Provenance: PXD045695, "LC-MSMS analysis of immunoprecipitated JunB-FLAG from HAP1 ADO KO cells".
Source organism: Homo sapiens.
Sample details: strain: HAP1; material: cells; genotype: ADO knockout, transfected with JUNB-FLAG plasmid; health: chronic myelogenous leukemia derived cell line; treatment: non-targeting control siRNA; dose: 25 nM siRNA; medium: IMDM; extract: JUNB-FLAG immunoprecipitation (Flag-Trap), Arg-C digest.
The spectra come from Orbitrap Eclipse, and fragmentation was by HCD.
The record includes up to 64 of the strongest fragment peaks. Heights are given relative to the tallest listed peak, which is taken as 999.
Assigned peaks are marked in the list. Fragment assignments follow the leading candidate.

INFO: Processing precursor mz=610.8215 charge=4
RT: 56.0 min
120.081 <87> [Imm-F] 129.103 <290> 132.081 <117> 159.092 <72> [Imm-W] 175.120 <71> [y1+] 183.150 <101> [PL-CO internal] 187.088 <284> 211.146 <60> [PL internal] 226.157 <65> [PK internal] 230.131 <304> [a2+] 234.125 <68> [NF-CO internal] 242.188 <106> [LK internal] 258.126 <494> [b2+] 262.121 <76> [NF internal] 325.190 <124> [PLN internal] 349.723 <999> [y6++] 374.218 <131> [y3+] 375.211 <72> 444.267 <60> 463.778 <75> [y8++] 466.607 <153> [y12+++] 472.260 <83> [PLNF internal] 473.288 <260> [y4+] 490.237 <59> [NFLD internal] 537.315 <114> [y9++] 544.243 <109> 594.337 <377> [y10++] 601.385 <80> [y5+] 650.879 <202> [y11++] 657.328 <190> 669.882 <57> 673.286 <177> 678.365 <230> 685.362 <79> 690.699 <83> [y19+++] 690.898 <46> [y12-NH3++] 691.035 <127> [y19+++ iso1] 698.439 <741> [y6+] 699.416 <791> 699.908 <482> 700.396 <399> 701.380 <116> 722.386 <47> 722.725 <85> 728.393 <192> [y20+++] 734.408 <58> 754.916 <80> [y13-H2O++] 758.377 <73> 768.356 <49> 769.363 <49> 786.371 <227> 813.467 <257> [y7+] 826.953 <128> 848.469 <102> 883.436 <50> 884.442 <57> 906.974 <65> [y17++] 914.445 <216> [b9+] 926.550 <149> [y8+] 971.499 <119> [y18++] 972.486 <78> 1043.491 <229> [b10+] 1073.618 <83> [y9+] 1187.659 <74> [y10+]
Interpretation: AWLKEGGGDEPLNFLDPKVAQR (confident, 99%)
PTMs: none | Formula: C110H170N30O33 | Explained intensity: 60% | Bond coverage: 16 of 21 | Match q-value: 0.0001 | Protein's organism: Homo sapiens